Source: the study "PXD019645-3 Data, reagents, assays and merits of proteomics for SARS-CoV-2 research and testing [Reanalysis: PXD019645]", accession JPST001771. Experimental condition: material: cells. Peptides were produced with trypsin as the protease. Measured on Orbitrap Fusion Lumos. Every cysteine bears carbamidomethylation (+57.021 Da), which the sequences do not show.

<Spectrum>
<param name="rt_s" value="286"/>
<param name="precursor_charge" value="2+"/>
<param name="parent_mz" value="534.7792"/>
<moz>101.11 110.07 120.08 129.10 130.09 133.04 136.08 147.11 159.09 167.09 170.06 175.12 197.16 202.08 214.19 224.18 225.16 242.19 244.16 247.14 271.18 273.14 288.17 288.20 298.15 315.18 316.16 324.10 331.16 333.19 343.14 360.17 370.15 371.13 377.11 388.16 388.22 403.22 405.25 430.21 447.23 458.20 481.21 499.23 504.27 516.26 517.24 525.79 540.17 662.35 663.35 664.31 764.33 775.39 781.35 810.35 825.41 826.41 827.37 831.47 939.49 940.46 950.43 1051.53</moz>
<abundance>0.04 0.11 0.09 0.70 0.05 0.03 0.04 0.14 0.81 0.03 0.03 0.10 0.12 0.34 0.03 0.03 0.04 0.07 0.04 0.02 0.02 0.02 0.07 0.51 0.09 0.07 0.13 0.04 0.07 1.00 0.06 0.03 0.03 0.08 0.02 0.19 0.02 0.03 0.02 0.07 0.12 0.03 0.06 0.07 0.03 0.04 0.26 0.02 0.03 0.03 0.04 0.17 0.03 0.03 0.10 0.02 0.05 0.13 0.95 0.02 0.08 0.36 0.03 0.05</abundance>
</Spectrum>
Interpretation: KIYCTDLR, 0.99
PTMs: only the fixed ones | Calculated monoisotopic mass: 1067.5434 Da | Mass error: +0.5 ppm | Matched intensity: 33% | Bonds covered: 7 of 7 | Residues whose order the peaks leave open: none
Marked peaks: 101.11 a1, 133.04 imm(C(cam)), 136.08 imm(Y), 175.12 y1, 214.19 a2, 224.18 b2-18, 225.16 b2-17, 242.19 b2, 271.18 y2-17, 288.20 y2, 377.11 int CTD, 388.22 b3-17, 403.22 y3, 405.25 b3, 504.27 y4, 540.17 int YCTD, 664.31 y5, 764.33 b6-17, 781.35 b6, 810.35 y6-17, 827.37 y6, 940.46 y7